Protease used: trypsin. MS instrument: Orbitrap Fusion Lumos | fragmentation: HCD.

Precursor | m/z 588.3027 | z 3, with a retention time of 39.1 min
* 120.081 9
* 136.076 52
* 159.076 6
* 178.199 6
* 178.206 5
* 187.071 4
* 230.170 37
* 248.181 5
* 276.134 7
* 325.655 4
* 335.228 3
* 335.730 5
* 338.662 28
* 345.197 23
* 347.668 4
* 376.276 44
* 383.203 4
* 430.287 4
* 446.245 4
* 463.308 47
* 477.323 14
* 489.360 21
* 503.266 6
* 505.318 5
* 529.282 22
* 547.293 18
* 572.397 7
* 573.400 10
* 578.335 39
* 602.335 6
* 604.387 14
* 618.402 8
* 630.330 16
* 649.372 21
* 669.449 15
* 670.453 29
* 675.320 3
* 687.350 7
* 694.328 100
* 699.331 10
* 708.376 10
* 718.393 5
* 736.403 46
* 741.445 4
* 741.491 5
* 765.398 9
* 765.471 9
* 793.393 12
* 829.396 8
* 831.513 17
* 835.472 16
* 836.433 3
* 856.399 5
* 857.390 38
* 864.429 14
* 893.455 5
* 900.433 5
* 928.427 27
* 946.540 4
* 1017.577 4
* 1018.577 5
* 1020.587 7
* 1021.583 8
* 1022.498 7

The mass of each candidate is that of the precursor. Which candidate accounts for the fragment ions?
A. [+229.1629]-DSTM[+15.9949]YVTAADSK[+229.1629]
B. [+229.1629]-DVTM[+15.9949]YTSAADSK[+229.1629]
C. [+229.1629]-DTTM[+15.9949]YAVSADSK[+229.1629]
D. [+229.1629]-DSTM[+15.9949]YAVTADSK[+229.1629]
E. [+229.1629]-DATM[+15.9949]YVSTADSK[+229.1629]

C, namely [+229.1629]-DTTM[+15.9949]YAVSADSK[+229.1629].

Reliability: very strong
Ion assignments:
136.08: immonium Y
159.08: SA internal
187.07: AD internal
230.17: whole tag
345.20: b1
376.28: y1
446.25: b2
463.31: y2
529.28: b3-H2O
547.29: b3
578.34: y3
630.33: b4-CH4SO
649.37: y4
694.33: b4
718.39: y5-H2O
736.40: y5
793.39: b5-CH4SO
829.40: a5
835.47: y6
857.39: b5
864.43: b6-CH4SO
900.43: a6
928.43: b6